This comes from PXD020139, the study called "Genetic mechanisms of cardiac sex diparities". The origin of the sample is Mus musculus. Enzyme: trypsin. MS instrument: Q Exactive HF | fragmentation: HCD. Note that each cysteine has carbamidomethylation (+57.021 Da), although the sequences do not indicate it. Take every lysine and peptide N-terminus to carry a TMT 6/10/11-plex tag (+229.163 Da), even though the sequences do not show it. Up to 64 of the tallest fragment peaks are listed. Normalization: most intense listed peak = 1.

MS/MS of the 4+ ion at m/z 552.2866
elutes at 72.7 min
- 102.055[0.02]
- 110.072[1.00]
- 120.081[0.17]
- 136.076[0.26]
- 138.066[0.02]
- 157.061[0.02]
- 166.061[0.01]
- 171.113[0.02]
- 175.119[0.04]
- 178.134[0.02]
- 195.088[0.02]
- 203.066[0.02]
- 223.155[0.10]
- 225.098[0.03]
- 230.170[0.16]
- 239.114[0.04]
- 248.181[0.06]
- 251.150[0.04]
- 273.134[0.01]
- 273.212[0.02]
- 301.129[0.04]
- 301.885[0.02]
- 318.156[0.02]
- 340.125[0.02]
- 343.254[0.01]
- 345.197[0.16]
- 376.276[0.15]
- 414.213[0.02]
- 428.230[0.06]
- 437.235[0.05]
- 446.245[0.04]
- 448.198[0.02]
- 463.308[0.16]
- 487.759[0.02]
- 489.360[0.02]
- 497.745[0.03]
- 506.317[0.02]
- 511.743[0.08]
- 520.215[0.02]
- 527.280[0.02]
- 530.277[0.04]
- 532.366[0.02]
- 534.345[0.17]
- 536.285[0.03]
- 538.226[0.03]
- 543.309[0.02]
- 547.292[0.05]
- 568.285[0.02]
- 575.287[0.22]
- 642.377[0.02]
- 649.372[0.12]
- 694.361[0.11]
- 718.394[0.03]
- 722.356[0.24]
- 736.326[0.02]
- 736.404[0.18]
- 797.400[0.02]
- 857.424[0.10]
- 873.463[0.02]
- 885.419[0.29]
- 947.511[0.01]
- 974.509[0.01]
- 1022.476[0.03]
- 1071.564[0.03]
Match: N[+0.9840]TEFYHIPTHSDASK
Certainty: high
Mods: deamidation on N1
Intensity explained: 89%
Neutral mass: 2205.117 Da
Order not fixed by the main ion series: none
Peak assignments:
102.055	immonium E
110.072	immonium H
120.081	immonium F
136.076	immonium Y
203.066	internal-SD
223.155	y2-H2O²⁺
225.098	internal-HS
230.170	cleaved tag
239.114	internal-TH
251.150	internal-HI
273.134	internal-YH-CO
301.129	internal-YH
340.125	internal-HSD
345.197	b1
376.276	y1
414.213	internal-YHI
428.230	b2-H2O
437.235	y6²⁺
446.245	b2
448.198	internal-FYH
463.308	y2
487.759	y7²⁺
511.743	b6²⁺
527.280	y8-H2O²⁺
534.345	y3
536.285	y8²⁺
538.226	internal-PTHSD
547.292	a3
568.285	b7²⁺
575.287	b3
649.372	y4
694.361	a4
718.394	y5-H2O
722.356	b4
736.404	y5
857.424	a5
873.463	y6
885.419	b5
974.509	y7
1022.476	b6
1071.564	y8